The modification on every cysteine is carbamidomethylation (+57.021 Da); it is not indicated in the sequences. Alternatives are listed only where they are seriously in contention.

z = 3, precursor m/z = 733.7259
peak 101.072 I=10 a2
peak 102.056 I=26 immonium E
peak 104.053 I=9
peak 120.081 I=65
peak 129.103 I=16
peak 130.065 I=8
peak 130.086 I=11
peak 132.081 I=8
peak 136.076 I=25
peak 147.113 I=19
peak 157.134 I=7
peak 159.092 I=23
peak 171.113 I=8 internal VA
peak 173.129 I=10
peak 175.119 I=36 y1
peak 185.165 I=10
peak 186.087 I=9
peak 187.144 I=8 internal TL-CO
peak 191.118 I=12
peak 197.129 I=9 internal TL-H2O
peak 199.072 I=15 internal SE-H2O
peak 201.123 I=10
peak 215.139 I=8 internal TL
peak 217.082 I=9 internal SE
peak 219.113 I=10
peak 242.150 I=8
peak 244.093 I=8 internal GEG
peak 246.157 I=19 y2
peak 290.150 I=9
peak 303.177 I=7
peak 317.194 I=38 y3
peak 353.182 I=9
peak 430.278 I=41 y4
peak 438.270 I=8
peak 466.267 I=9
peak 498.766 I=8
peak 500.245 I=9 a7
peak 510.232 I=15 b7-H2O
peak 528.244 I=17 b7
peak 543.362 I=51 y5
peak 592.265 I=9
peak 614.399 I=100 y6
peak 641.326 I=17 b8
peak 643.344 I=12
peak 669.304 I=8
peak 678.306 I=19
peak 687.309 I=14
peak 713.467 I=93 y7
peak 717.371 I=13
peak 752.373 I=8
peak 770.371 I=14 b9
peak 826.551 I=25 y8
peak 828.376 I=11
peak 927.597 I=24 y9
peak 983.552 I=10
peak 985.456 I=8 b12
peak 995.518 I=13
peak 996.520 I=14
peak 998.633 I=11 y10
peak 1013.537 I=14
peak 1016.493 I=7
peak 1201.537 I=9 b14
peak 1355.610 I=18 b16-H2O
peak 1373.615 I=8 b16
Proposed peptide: AGEGGGVIQ(+0.98)GSASEATLVALLAAR
Est. probability: 99%
Next best: none close
PTMs: deamidation on Q9 | Theoretical neutral mass: 2198.1543 Da | Backbone bonds with an ion: 14 of 23 | Measured neutral mass: 2198.156 Da | Stretches of unproven order: A1-V7, G10-A12, S13-E14

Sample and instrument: Taxonomy: Homo sapiens. Recorded for this sample: material: kidney tissue; method: LC-MS/MS, Q Exactive HF. The proteins underwent trypsin digestion. The technique used to fragment the peptides was HCD.